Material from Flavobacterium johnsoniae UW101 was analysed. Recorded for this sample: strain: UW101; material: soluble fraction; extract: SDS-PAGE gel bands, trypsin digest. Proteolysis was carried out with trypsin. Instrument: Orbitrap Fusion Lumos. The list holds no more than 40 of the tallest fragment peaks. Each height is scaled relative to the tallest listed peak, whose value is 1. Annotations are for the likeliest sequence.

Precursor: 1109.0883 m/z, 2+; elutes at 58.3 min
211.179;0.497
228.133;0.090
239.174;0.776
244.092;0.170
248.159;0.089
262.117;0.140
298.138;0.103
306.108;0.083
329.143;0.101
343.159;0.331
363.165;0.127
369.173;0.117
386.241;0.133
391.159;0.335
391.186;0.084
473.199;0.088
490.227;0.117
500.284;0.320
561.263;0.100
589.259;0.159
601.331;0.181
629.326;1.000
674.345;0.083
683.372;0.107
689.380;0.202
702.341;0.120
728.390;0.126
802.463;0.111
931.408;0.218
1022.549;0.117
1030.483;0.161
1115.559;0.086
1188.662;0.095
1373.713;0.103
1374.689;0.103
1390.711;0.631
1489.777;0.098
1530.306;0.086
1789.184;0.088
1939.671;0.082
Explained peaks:
211.179,a2
228.133,internal IN
239.174,b2
244.092,internal NE
248.159,y2
262.117,internal FN
298.138,internal PEA
329.143,internal NDV
343.159,internal NEV
363.165,internal AAGY
369.173,internal PEAA
386.241,b3
391.159,internal FNE
490.227,internal FNEV
500.284,b4
589.259,internal PEAAGY
601.331,a5
629.326,b5
689.380,y6
728.390,b6
802.463,y7
1022.549,y9
1390.711,y13
1489.777,y14
Match: [+26.0157]-VLFNEVVPEAAGYINDVLTK
Reliability: high
Modified residues: an acetaldehyde adduct on the N-terminus
Theoretical neutral mass: 2216.1729 Da
Explained intensity: 78%
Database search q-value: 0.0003
Protein: DNA-directed RNA polymerase subunit beta' (rpoC, A5FIJ4)
Taxon: Flavobacterium johnsoniae
Residues whose order the peaks leave open: V1-L2, P8-A11, G12-Y13, N15-L18, T19-K20